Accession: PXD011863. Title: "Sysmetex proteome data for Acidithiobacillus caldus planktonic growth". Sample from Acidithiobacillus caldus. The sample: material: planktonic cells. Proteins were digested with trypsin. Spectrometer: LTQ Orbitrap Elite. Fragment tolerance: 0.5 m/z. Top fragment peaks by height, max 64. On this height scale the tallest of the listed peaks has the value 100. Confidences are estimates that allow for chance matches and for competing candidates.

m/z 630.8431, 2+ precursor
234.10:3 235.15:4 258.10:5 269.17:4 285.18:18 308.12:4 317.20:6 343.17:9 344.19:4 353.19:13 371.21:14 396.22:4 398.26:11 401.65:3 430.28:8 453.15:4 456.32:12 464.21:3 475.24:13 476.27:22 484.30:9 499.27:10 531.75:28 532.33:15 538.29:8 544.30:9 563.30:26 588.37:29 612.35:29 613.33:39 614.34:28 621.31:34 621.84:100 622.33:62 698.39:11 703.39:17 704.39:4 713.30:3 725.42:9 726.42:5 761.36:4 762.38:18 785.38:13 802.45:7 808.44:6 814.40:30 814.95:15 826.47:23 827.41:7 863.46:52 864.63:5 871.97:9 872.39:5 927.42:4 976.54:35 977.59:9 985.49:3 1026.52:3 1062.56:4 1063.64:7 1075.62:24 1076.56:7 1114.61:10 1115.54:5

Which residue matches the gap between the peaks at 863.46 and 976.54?
A gap of 113.08 fits leucine or isoleucine (L/I), residue mass 113.08.

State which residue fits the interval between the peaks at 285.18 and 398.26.
The match is leucine or isoleucine (L/I): gap 113.08, residue mass 113.08.

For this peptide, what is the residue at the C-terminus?
Lysine, K.

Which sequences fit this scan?
GQVLTQASSLEK
Reliability: 0.99

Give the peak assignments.
258.10 (y2-H2O), 285.18 (b3), 371.21 (y3-H2O), 398.26 (b4), 476.27 (y4), 499.27 (b5), 538.29 (y10(2+)), 563.30 (y5), 621.84 (p-H2O(2+)), 698.39 (b7), 762.38 (y7), 785.38 (b8), 863.46 (y8), 864.63 (y8 iso1), 872.39 (b9), 976.54 (y9), 977.59 (y9 iso1), 985.49 (b10), 1075.62 (y10), 1076.56 (y10 iso1), 1114.61 (b11), 1115.54 (b11 iso1)